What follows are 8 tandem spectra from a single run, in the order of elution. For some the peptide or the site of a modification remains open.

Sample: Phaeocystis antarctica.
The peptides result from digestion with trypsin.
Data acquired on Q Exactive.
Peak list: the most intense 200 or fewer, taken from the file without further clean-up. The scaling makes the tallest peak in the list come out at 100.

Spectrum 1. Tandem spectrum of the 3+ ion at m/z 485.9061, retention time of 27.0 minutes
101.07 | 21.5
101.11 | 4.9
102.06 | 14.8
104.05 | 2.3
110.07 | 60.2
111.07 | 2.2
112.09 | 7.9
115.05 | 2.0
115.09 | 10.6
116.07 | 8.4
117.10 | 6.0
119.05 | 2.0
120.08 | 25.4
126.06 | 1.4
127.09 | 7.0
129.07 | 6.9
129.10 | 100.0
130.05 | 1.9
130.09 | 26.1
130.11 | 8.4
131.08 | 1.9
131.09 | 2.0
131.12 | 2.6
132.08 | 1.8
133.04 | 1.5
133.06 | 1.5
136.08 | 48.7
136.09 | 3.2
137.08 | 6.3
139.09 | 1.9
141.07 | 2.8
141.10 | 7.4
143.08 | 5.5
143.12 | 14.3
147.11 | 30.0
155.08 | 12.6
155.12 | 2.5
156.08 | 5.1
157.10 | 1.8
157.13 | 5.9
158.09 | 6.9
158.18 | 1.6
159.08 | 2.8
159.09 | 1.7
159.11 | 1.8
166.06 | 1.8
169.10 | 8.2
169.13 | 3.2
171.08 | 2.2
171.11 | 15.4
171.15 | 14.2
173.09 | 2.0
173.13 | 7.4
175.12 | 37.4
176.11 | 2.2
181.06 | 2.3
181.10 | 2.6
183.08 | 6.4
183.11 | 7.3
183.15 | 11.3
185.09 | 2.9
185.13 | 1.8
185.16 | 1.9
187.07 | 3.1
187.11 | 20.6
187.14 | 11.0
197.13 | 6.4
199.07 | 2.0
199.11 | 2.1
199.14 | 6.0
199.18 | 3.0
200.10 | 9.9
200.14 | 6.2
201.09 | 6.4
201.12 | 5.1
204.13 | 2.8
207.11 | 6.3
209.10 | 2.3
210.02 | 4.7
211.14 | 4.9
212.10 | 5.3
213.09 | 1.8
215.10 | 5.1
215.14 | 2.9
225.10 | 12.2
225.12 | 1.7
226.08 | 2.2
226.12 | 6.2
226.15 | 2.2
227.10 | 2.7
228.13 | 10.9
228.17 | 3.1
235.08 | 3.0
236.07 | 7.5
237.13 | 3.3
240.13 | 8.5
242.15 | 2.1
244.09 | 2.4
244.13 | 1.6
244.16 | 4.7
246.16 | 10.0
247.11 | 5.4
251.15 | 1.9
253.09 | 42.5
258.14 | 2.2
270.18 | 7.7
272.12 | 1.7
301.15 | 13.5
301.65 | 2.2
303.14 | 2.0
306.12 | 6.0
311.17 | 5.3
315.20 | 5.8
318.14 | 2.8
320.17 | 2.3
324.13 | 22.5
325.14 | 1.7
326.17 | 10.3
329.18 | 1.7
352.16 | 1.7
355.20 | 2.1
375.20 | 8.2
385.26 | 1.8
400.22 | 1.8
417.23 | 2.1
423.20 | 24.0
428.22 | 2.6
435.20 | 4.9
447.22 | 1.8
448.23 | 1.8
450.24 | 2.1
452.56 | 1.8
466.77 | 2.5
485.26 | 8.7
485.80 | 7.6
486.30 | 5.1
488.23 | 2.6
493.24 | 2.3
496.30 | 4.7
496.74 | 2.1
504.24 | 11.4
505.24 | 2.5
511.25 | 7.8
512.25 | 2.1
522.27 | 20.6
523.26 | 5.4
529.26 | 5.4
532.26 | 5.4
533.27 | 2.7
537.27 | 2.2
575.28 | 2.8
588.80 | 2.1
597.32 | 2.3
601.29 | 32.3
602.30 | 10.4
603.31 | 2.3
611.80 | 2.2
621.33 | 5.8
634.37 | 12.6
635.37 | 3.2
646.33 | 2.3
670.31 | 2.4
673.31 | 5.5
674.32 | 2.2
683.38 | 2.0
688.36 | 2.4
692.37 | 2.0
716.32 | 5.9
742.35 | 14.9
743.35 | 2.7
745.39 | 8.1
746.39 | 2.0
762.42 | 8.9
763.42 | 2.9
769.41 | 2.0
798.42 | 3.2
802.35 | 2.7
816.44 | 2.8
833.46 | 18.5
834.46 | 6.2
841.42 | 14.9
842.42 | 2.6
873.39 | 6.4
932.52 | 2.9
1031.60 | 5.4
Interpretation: EKAEAPLDPEEAR with an M+1 precursor (prob. 90%)
Ions assigned: 175.12 [y1] | 246.16 [y2] | 375.20 [y3] | 504.24 [y4] | 601.29 [y5] | 301.15 [y5^2+] | 716.32 [y6] | 258.14 [b2] | 329.18 [b3] | 529.26 [b5] | 158.09 [y1-NH3] | 240.13 [b2-H2O] | 311.17 [b3-H2O] | 511.25 [b5-H2O] | 102.06 [a1] | 101.11 [imm(K)] | 112.09 [imm(R-NH3)] | 505.24 [y4 isotope] | 512.25 [b5-H2O isotope] | 602.30 [y5 isotope]

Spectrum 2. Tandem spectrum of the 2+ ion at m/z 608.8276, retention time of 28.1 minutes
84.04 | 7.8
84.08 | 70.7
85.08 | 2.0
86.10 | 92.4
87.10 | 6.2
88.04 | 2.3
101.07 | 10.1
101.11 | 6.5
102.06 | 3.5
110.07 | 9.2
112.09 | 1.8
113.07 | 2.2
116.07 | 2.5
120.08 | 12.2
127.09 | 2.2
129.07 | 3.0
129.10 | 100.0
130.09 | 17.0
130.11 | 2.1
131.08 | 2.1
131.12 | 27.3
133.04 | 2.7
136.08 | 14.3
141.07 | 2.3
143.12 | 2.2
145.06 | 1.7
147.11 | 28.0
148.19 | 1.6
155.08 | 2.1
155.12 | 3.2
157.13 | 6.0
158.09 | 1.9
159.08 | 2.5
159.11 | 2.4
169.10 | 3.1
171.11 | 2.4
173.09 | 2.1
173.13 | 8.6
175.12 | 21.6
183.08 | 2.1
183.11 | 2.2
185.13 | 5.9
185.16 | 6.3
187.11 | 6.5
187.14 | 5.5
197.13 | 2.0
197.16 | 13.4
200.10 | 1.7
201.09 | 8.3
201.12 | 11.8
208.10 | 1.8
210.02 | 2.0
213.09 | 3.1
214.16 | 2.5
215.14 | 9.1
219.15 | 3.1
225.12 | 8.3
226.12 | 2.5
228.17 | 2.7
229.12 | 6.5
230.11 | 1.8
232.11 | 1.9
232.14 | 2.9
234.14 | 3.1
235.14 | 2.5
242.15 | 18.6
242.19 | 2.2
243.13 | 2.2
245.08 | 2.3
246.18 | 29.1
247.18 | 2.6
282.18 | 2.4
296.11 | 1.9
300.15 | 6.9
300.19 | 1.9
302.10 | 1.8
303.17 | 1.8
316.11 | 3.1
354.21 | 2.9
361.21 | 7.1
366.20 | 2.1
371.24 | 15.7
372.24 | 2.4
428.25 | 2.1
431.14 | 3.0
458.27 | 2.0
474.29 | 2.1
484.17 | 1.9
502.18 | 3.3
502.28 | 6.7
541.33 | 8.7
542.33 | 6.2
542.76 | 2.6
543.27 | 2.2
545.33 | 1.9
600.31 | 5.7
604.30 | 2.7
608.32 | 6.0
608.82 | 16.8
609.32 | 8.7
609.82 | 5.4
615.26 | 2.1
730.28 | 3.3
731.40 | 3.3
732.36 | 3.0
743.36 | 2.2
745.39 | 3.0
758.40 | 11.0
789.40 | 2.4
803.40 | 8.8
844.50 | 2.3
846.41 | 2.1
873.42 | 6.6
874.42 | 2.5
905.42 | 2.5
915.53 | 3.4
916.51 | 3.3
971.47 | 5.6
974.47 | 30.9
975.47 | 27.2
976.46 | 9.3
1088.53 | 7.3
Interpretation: unassigned

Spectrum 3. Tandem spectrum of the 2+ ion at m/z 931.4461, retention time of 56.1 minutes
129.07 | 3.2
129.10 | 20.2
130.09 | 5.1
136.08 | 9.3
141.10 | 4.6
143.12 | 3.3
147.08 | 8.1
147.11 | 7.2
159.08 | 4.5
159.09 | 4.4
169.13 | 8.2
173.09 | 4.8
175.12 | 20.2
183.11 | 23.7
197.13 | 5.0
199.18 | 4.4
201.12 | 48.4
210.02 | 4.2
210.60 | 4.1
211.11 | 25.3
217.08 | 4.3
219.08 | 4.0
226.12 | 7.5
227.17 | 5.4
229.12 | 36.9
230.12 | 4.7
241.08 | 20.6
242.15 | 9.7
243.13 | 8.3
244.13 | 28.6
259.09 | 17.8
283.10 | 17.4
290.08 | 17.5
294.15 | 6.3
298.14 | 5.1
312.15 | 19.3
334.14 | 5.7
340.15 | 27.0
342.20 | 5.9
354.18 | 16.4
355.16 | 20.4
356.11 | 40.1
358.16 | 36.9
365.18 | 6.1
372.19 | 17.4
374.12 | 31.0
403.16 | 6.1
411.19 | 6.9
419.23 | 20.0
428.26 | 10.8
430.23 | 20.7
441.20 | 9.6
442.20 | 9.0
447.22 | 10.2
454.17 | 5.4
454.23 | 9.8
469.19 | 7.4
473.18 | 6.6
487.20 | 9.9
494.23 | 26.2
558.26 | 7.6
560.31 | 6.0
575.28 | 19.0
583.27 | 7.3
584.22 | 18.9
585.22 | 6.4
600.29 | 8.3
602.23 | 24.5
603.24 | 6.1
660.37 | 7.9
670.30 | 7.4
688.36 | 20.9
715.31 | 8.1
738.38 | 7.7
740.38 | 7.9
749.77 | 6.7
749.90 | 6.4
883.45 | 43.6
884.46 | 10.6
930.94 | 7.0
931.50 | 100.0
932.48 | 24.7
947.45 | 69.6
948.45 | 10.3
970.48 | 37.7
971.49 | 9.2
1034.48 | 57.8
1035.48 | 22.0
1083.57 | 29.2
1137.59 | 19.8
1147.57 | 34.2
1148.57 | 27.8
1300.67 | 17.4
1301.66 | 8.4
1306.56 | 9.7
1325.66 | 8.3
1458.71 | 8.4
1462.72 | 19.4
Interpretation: EC(+57.02)LSAYGTATIEHPGVR with an M+1 precursor (prob. 35%)
Ions assigned: 175.12 [y1] | 428.26 [y4] | 1137.59 [y11] | 1300.67 [y12] | 1458.71 [y14] | 290.08 [b2] | 403.16 [b3] | 930.94 [precursor^2+] | 136.08 [imm(Y)] | 1301.66 [y12 isotope]

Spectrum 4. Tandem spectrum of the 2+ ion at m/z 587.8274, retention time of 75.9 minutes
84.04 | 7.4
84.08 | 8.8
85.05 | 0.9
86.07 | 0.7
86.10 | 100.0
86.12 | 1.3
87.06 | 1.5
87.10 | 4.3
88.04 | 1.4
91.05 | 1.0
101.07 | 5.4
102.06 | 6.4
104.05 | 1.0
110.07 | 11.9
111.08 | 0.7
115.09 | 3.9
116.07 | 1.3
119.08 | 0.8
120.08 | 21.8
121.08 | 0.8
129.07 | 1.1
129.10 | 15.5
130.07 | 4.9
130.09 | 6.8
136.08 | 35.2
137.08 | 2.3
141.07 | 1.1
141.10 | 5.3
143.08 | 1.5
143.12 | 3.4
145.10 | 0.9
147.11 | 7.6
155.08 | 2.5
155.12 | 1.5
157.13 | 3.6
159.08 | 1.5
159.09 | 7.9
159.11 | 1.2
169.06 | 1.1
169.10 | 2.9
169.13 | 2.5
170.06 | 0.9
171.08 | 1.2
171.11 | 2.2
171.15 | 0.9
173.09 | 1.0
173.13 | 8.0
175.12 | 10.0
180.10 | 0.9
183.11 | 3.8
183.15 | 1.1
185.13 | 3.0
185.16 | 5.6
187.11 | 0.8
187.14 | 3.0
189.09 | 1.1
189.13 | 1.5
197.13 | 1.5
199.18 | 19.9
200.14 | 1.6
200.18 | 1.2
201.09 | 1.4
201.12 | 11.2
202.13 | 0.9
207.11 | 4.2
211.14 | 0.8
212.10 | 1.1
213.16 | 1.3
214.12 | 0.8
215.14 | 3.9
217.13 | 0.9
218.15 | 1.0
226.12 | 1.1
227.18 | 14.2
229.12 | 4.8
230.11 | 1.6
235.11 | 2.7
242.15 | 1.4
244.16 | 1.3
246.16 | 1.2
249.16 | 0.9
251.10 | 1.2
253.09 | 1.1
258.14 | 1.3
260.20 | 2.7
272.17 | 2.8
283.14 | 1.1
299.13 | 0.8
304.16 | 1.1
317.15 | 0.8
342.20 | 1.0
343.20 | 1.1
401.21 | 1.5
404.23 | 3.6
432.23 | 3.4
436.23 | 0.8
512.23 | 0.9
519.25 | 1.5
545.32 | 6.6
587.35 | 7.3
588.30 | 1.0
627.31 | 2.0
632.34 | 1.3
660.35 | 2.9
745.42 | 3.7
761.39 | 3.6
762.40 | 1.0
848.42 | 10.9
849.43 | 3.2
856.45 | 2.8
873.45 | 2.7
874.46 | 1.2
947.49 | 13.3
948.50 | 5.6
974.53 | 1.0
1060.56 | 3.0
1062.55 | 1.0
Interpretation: ISTQLLDWAK (prob. 95%)
Precursor mass error: +0.7 ppm
Ions assigned: 147.11 [y1] | 218.15 [y2] | 404.23 [y3] | 519.25 [y4] | 632.34 [y5] | 745.42 [y6] | 974.53 [y8] | 201.12 [b2] | 129.10 [y1-H2O] | 130.09 [y1-NH3] | 200.14 [y2-H2O] | 856.45 [y7-NH3] | 183.11 [b2-H2O] | 173.13 [a2] | 299.13 [internal-STQ-H2O] | 317.15 [internal-STQ] | 342.20 [internal-LLD] | 343.20 [internal-TQL] | 84.04 [imm(Q-NH3)] | 84.08 [imm(K-NH3)] | 86.10 [imm(L/I)] | 88.04 [imm(D)] | 101.07 [imm(Q)] | 159.09 [imm(W)] | 85.05 [imm(Q-NH3) isotope] | 87.10 [imm(L/I) isotope] | 202.13 [b2 isotope]

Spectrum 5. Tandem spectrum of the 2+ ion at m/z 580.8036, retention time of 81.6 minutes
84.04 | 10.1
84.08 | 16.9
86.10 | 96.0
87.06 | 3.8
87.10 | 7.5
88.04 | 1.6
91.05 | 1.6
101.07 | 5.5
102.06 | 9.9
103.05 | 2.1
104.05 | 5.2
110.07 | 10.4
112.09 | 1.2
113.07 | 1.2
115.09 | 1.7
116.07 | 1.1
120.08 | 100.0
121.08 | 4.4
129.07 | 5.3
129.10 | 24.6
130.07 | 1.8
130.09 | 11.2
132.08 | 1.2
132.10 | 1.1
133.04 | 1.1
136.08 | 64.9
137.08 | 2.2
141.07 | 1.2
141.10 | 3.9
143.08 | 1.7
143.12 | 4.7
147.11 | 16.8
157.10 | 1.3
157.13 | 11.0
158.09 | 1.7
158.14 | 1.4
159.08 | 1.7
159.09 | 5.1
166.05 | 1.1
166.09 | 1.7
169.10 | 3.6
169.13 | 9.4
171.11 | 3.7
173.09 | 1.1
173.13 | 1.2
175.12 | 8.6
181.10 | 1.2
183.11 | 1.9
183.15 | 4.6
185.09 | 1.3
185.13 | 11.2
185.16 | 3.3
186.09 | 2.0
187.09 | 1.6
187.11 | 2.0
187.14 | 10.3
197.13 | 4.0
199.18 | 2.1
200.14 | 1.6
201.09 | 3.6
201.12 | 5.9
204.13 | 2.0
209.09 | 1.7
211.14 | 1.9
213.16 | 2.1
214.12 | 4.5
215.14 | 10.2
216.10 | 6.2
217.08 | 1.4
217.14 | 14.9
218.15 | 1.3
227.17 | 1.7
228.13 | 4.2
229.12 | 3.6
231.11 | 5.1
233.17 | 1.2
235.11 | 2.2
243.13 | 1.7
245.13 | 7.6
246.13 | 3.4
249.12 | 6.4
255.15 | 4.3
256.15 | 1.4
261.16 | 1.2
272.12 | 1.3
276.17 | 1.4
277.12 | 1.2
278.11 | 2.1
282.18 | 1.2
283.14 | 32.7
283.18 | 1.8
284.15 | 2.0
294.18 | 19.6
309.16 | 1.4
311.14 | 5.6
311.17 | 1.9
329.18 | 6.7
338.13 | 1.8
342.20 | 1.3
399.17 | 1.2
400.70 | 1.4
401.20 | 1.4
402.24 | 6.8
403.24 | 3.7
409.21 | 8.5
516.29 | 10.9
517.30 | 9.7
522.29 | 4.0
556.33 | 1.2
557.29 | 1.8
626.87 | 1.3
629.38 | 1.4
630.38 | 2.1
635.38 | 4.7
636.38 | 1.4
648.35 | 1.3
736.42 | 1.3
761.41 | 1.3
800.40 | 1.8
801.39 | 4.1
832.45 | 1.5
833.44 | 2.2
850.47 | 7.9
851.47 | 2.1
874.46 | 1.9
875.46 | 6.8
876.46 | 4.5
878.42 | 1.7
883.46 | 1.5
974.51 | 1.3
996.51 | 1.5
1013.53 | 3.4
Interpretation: FYNTLLDFK (prob. 99%)
Precursor mass error: +1.1 ppm
Ions assigned: 147.11 [y1] | 294.18 [y2] | 409.21 [y3] | 522.29 [y4] | 635.38 [y5] | 736.42 [y6] | 850.47 [y7] | 1013.53 [y8] | 311.14 [b2] | 129.10 [y1-H2O] | 130.09 [y1-NH3] | 276.17 [y2-H2O] | 833.44 [y7-NH3] | 996.51 [y8-NH3] | 283.14 [a2] | 187.14 [internal-TL-CO] | 197.13 [internal-TL-H2O] | 199.18 [internal-LL-CO] | 201.12 [internal-LD-CO] | 215.14 [internal-TL] | 216.10 [internal-NT] | 227.17 [internal-LL] | 229.12 [internal-LD] | 278.11 [internal-YN] | 311.17 [internal-NTL-H2O] | 329.18 [internal-NTL] | 342.20 [internal-LLD] | 84.08 [imm(K-NH3)] | 86.10 [imm(L/I)] | 87.06 [imm(N)] | 88.04 [imm(D)] | 120.08 [imm(F)] | 136.08 [imm(Y)] | 87.10 [imm(L/I) isotope] | 121.08 [imm(F) isotope] | 137.08 [imm(Y) isotope] | 284.15 [a2 isotope] | 636.38 [y5 isotope] | 851.47 [y7 isotope]

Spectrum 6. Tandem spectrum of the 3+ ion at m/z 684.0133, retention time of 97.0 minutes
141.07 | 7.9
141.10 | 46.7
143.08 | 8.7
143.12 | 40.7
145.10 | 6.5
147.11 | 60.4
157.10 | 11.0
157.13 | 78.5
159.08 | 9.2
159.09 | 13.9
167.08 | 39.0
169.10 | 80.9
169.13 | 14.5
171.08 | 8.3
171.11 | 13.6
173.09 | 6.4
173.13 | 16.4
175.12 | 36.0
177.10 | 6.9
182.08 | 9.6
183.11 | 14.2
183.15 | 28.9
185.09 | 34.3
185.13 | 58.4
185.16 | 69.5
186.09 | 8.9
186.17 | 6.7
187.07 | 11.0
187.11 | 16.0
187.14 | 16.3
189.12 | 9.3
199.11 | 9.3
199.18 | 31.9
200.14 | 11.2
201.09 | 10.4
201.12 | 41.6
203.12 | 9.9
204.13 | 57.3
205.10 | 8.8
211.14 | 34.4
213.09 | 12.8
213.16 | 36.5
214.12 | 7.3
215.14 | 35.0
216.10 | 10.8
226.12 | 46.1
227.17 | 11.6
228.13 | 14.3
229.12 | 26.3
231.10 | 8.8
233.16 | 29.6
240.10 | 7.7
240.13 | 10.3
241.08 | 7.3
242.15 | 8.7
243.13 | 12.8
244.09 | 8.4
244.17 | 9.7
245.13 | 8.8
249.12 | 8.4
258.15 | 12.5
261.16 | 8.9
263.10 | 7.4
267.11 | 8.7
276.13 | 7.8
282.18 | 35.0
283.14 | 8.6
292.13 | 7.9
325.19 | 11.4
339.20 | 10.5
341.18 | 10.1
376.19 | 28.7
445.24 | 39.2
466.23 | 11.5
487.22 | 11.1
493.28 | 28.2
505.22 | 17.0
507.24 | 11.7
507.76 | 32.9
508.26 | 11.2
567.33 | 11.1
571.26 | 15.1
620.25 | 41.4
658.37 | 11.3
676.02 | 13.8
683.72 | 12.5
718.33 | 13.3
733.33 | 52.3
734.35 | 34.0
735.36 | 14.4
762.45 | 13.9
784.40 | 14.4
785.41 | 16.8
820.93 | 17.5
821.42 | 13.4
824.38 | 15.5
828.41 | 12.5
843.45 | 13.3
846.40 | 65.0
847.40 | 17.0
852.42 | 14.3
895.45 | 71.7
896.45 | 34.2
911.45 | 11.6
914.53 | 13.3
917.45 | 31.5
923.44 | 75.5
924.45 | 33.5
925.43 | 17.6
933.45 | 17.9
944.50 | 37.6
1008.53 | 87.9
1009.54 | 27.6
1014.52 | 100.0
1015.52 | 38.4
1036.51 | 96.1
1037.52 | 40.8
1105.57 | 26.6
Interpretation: ALSTEGVGSVLPAILDEGDGK + a sodium ion in place of a proton (+21.982 Da) (site open) (prob. 90%)
Ions assigned: 147.11 [y1] | 204.13 [y2] | 376.19 [y4] | 505.22 [y5] | 620.25 [y6] | 733.33 [y7] | 917.45 [y9] | 1014.52 [y10] | 507.76 [y10^2+] | 933.45 [y19^2+] | 185.13 [b2] | 824.38 [b9] | 923.44 [b10] | 187.11 [y2-NH3] | 487.22 [y5-H2O] | 828.41 [y8-H2O] | 157.13 [a2] | 244.17 [a3] | 895.45 [a10] | 214.12 [internal-GVG] | 282.18 [internal-LPA] | 508.26 [y10^2+ isotope] | 896.45 [a10 isotope] | 924.45 [b10 isotope] | 1015.52 [y10 isotope]

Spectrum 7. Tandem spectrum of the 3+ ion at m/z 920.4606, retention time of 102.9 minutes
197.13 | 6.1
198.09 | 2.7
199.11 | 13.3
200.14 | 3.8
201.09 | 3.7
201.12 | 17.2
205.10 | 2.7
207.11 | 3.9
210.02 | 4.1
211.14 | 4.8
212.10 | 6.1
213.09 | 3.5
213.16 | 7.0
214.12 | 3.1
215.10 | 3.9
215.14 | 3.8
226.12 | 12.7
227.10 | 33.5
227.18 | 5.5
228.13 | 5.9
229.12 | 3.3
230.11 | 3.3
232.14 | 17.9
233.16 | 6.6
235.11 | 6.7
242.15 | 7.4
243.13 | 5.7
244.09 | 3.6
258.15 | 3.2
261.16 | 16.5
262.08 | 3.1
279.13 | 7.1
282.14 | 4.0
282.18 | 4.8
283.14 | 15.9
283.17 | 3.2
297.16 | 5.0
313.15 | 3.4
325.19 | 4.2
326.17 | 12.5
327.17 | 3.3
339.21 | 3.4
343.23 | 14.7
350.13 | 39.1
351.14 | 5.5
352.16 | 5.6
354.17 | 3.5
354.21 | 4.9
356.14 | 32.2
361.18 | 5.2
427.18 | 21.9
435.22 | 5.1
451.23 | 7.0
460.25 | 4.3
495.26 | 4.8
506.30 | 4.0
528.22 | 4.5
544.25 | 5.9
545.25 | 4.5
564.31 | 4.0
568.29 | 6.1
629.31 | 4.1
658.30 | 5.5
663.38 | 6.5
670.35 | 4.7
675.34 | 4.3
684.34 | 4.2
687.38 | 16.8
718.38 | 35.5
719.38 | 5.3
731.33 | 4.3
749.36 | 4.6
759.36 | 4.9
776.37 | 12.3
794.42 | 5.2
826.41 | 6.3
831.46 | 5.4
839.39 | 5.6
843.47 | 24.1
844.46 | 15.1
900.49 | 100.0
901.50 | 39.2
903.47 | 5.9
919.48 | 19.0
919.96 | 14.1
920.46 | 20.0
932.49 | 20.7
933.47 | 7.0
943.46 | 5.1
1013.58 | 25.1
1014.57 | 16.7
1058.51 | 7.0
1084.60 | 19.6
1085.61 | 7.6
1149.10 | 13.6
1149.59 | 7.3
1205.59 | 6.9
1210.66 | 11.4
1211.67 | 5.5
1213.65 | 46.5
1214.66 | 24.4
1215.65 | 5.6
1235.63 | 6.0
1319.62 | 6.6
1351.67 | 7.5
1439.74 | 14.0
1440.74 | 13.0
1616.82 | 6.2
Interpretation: IFMGNVNPNAFNPEEALGGVNIVEGR with an M+1 precursor (prob. 99%)
Ions assigned: 232.14 [y2] | 361.18 [y3] | 460.25 [y4] | 687.38 [y6] | 843.47 [y8] | 900.49 [y9] | 1013.58 [y10] | 1084.60 [y11] | 1213.65 [y12] | 1439.74 [y14] | 943.46 [y18^2+] | 261.16 [b2] | 776.37 [b7] | 1058.51 [b10] | 1205.59 [b11] | 1319.62 [b12] | 670.35 [y6-NH3] | 759.36 [b7-NH3] | 233.16 [a2] | 214.12 [internal-GGV] | 228.13 [internal-LGG] | 242.15 [internal-ALG] | 283.14 [internal-PNA] | 356.14 [internal-PEE] | 427.18 [internal-PEEA] | 544.25 [internal-PNAFN] | 545.25 [internal-PNAFN isotope] | 901.50 [y9 isotope] | 1085.61 [y11 isotope] | 1214.66 [y12 isotope] | 1440.74 [y14 isotope]

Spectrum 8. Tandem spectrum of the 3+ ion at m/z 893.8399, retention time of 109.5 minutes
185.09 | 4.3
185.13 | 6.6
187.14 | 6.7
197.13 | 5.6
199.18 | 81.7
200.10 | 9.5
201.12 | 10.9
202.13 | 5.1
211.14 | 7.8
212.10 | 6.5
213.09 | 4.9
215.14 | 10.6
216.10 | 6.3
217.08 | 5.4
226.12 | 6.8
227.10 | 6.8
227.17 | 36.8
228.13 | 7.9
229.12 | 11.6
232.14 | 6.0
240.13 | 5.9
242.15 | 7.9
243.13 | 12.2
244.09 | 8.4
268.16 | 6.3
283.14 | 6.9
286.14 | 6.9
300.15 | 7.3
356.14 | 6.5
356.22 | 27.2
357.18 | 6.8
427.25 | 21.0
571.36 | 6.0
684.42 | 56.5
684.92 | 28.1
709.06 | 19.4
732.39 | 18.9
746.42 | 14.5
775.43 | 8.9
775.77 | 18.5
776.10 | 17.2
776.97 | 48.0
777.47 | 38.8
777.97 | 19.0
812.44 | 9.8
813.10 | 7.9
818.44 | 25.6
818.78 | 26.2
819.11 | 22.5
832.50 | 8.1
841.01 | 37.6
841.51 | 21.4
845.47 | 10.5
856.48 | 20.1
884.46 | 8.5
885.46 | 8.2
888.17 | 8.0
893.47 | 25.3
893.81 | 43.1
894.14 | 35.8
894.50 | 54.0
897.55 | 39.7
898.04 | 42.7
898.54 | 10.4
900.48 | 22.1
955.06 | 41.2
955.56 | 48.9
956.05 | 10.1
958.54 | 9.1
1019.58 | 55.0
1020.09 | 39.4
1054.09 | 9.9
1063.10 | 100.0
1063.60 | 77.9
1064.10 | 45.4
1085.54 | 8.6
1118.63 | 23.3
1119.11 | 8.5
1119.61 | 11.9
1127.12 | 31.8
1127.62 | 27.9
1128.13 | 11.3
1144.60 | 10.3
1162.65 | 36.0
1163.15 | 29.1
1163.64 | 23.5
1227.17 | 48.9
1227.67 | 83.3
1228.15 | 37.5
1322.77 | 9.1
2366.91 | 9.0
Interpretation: IIEAQSEDLQGKPEAIIEK(+42.05)IVTGR (prob. 75%)
Ions assigned: 232.14 [y2] | 571.36 [y10^2+] | 684.42 [y12^2+] | 776.97 [y14^2+] | 841.01 [y15^2+] | 897.55 [y16^2+] | 955.06 [y17^2+] | 1019.58 [y18^2+] | 1063.10 [y19^2+] | 1127.12 [y20^2+] | 1162.65 [y21^2+] | 775.43 [y21^3+] | 1227.17 [y22^2+] | 818.44 [y22^3+] | 227.17 [b2] | 356.22 [b3] | 427.25 [b4] | 832.50 [y15-NH3^2+] | 1054.09 [y19-H2O^2+] | 199.18 [a2] | 185.13 [internal-AI] | 200.10 [internal-AQ] | 201.12 [internal-VT] | 215.14 [internal-IE-CO] | 216.10 [internal-QS] | 217.08 [internal-SE] | 227.10 [internal-PE] | 229.12 [internal-DL] | 242.15 [internal-LQ] | 243.13 [internal-IE] | 357.18 [internal-DLQ] | 684.92 [y12^2+ isotope] | 775.77 [y21^3+ isotope] | 776.10 [y21^3+ 2nd isotope] | 777.47 [y14^2+ isotope] | 777.97 [y14^2+ 2nd isotope] | 818.78 [y22^3+ isotope] | 819.11 [y22^3+ 2nd isotope] | 841.51 [y15^2+ isotope] | 955.56 [y17^2+ isotope] | 1063.60 [y19^2+ isotope] | 1064.10 [y19^2+ 2nd isotope] | 1127.62 [y20^2+ isotope] | 1128.13 [y20^2+ 2nd isotope] | 1163.15 [y21^2+ isotope] | 1163.64 [y21^2+ 2nd isotope] | 1227.67 [y22^2+ isotope]